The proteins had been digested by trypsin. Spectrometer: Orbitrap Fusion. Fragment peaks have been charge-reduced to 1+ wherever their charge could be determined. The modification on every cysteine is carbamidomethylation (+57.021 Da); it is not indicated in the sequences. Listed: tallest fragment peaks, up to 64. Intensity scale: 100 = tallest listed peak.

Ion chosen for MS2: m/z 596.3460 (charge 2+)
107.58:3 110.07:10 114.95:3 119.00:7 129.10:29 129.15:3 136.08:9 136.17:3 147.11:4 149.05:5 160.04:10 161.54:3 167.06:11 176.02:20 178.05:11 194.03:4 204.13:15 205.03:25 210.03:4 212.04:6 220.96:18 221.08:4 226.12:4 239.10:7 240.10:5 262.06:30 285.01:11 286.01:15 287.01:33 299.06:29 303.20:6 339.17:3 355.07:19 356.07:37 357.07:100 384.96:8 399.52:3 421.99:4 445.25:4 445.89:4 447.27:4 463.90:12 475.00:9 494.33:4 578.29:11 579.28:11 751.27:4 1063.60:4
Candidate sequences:
* KDQAPHVLVGK - strong
Mods: none; Elemental formula: C53H90N16O15; Share of listed intensity explained: 14%; Bonds covered: 5 of 10; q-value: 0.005; Neutral mass: 1190.677 Da; Residues the ladder does not order: D2-H6, V7-L8
Assigned peaks: 129.10: y1-H2O | 204.13: y2 | 110.07: imm H | 303.20: y3 | 147.11: y1 | 445.25: b8++ | 226.12: b2-H2O | 1063.60: y10 | 339.17: b6++